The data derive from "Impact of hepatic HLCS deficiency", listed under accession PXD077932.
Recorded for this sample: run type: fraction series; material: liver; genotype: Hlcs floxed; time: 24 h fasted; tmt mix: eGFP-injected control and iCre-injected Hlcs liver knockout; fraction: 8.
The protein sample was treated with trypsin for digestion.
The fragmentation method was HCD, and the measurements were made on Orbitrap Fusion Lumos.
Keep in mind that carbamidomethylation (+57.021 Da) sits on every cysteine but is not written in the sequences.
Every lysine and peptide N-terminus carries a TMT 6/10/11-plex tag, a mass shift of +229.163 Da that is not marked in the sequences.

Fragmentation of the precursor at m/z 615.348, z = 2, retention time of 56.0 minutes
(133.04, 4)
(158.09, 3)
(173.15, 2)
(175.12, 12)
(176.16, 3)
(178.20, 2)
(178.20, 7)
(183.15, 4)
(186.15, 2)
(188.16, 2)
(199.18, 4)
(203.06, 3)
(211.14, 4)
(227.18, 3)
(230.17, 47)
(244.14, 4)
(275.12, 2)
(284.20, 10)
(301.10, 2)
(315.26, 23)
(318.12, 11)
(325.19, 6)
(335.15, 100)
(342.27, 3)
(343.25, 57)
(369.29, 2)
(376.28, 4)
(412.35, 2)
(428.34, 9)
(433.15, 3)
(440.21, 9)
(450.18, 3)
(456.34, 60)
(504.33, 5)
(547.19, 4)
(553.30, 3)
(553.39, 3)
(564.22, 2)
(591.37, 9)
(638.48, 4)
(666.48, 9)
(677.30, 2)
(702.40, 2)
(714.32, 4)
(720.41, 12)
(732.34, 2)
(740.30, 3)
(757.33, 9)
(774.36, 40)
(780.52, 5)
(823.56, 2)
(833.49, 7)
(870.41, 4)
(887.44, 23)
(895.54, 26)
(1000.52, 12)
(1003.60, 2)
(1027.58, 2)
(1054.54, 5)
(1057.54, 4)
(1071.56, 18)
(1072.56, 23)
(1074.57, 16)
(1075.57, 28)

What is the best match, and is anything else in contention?
  LLPLNDCR, probability 0.99

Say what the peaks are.
133.04 -> immonium C(cam), 158.09 -> y1-NH3, 175.12 -> y1, 183.15 -> internal LP-CO, 211.14 -> internal LP, 230.17 -> cleaved tag, 315.26 -> a1, 318.12 -> y2-NH3, 325.19 -> internal PLN, 335.15 -> y2, 343.25 -> b1, 428.34 -> a2, 433.15 -> y3-NH3, 440.21 -> internal PLND, 450.18 -> y3, 456.34 -> b2, 547.19 -> y4-NH3, 553.39 -> b3, 564.22 -> y4, 638.48 -> a4, 666.48 -> b4, 677.30 -> y5, 757.33 -> y6-NH3, 774.36 -> y6, 780.52 -> b5, 870.41 -> y7-NH3, 887.44 -> y7, 895.54 -> b6

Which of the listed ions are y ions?
y1, y2, y3, y4, y5, y6 and y7.

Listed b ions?
b1, b2, b3, b4, b5 and b6.

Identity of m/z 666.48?
You are looking at b4 at m/z 666.48, which corresponds to the first 4 residues (LLPL), charge 1+.

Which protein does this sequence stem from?
Cofilin-2 (Cfl2, P45591), residues 74 to 81.